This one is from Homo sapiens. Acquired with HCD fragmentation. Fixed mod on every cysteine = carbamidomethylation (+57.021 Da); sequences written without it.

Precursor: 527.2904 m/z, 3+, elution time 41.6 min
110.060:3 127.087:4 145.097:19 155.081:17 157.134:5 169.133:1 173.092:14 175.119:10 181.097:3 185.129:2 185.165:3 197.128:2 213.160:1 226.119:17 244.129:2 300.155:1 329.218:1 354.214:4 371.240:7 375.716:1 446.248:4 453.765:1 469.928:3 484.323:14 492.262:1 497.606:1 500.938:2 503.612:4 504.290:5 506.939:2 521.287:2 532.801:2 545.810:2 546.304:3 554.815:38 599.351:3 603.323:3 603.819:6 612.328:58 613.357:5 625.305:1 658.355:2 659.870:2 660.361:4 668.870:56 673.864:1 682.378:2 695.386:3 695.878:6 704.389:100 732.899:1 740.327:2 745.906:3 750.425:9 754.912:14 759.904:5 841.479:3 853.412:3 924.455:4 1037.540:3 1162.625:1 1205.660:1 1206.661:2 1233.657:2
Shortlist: {"ATALDTTRHELPVR": "99%"}
Elemental formula: C67H114N22O22 | Calculated mass: 1578.8478 Da | Intensity explained: 87% | Cleavages seen: 11 of 13
Explained peaks: a2 (145.097), b2-H2O (155.081), internal-AL-CO (157.134), internal-PV-CO (169.133), b2 (173.092), y1 (175.119), internal-AL (185.129), internal-PV (197.128), b3-H2O (226.119), b3 (244.129), internal-ALD (300.155), y3-NH3 (354.214), y3 (371.240), y6^2 (375.716), y11^3 (446.248), y7^2 (453.765), y12^3 (469.928), y4 (484.323), y13^3 (503.612), y8^2 (504.290), precursor-H2O^3 (521.287), y9-H2O^2 (545.810), y9-NH3^2 (546.304), y9^2 (554.815), y10-H2O^2 (603.323), y10-NH3^2 (603.819), y10^2 (612.328), y11-H2O^2 (659.870), y11-NH3^2 (660.361), y11^2 (668.870), y12-H2O^2 (695.386), y12-NH3^2 (695.878), y12^2 (704.389), y13-H2O^2 (745.906), y6 (750.425), y13^2 (754.912)